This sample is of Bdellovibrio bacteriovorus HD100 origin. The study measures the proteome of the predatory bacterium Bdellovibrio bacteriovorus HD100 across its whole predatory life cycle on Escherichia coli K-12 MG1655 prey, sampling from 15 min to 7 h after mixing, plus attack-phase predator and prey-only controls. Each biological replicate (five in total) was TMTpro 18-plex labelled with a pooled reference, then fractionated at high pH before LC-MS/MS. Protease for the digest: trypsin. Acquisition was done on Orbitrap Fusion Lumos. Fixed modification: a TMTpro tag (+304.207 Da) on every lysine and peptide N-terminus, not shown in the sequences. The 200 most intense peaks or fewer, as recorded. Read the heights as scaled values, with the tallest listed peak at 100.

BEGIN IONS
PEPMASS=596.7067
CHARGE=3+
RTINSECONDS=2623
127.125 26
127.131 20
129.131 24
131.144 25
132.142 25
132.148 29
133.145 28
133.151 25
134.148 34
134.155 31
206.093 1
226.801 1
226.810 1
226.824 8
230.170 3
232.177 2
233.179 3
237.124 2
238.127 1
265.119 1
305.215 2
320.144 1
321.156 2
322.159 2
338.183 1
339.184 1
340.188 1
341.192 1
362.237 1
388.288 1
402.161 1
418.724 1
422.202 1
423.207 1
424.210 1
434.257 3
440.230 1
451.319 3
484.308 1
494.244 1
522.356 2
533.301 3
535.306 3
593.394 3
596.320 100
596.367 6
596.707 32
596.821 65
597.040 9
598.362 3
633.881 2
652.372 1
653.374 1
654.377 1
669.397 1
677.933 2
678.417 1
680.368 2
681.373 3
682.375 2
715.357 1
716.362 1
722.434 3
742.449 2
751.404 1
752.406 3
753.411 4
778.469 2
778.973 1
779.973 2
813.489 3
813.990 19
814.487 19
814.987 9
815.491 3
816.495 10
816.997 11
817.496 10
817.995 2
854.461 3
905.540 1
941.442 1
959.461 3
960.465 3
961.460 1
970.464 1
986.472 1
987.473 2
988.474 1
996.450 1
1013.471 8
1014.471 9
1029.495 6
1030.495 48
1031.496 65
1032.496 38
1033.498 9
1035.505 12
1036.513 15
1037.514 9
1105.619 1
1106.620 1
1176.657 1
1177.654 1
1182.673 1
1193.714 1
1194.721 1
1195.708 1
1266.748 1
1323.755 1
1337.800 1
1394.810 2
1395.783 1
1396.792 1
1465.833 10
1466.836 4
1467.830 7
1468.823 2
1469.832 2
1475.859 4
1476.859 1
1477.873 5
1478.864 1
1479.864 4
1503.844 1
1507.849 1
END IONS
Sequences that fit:
* ETKVEAAK | 0.90
PTMs: only the fixed ones
Formula: C61[13C]21H141N13[15N]6O23
Monoisotopic mass: 1787.0974 Da
Error: +0.5 ppm
Explained intensity: 36%
Backbone bonds with an ion: 7 of 7
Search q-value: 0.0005
Protein: Uncharacterized protein (Bd2092, Q6MLC1)
Protein positions: 80-87
Neutral mass: 1787.098 Da
Identified fragments:
y_1: 451.32
y_2: 522.36
y_3: 593.39
y_4: 722.43
y_7 2+: 677.93
b_1: 434.26
b_2: 535.31
b_3 2+: 484.31
b_5: 1195.71
b_5 2+: 598.36
b_6: 1266.75
b_6 2+: 633.88
b_7: 1337.80
b_7 2+: 669.40
prec 3+: 596.71
cleaved tag: 305.22
reporter: 127.13
reporter: 127.13
reporter: 129.13
reporter: 131.14
reporter: 132.14
reporter: 132.15
reporter: 133.15
reporter: 133.15
reporter: 134.15
reporter: 134.16
prec 3+ 13C: 597.04